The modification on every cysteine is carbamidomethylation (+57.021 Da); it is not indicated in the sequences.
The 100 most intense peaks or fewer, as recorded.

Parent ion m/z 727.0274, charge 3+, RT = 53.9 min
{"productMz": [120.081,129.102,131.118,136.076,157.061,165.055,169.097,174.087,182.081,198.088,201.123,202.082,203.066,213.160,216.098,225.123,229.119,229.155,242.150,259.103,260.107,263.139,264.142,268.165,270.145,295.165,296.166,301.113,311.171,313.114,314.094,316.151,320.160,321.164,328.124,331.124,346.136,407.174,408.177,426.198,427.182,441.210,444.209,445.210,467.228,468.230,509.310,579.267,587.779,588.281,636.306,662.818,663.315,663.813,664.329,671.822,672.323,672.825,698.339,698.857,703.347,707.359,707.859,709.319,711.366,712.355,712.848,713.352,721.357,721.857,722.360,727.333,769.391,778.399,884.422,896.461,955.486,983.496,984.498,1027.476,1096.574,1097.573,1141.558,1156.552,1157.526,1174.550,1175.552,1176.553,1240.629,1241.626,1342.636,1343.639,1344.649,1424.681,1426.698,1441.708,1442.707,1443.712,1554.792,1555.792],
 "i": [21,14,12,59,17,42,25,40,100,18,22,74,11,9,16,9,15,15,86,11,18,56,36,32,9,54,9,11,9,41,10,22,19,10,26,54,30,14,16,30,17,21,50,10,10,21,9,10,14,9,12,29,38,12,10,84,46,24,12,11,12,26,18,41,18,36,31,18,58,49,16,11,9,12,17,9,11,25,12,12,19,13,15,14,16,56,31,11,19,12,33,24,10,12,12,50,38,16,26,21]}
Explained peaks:
y1 +Y: 182.08
y2 +L: 295.17
b2 +NS: 202.08
b3 +G: 259.10
b4 +S: 346.14
b11: 1027.48
b12 +F: 1174.55
b12++: 587.78
b13++ +P: 636.31
b14 +A: 1342.64
b14++: 671.82
b15 +V: 1441.71
b15++: 721.36
b16 +L: 1554.79
b4-H2O: 328.12
b5-H2O: 441.21
b12-NH3: 1157.53
b12-NH3++: 579.27
b14-H2O++: 662.82
b14-NH3++: 663.32
b15-NH3: 1424.68
b15-H2O++: 712.36
b15-NH3++: 712.85
b16-NH3++: 769.39
a2: 174.09
internal PA: 169.10
internal QS-H2O: 198.09
internal SL: 201.12
internal SD: 203.07
internal VL: 213.16
internal QS: 216.10
internal DL: 229.12
internal LQ: 242.15
internal PAV: 268.17
internal QSD-H2O: 313.11
internal SDL: 316.15
internal QSD: 331.12
internal LQSD: 444.21
internal PAVLQ: 509.31
Imm-F: 120.08
Imm-Y: 136.08
y2 iso1: 296.17
internal LQSD iso1: 445.21
b12++ iso1: 588.28
b14-NH3++ iso1: 663.81
b14++ iso1: 672.32
b14++ iso2: 672.83
b15-NH3++ iso1: 713.35
b15++ iso1: 721.86
b15++ iso2: 722.36
b12 iso1: 1175.55
b12 iso2: 1176.55
b14 iso1: 1343.64
b14 iso2: 1344.65
b15 iso1: 1442.71
b15 iso2: 1443.71
b16 iso1: 1555.79
Best hit: NSGSLSSGVHTFPAVLQSDLY
Probability: 99%
Chemical formula: C96H147N25O33; Calculated mass: 2178.0593 Da; Precursor mass error: +0.5 ppm; Explained intensity: 70%; Backbone bonds with an ion: 11 of 20; Neutral mass: 2178.060 Da

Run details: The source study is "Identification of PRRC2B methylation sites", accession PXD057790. Derived from Homo sapiens. The sample was digested using chymotrypsin. Run on Q Exactive, fragmented with HCD.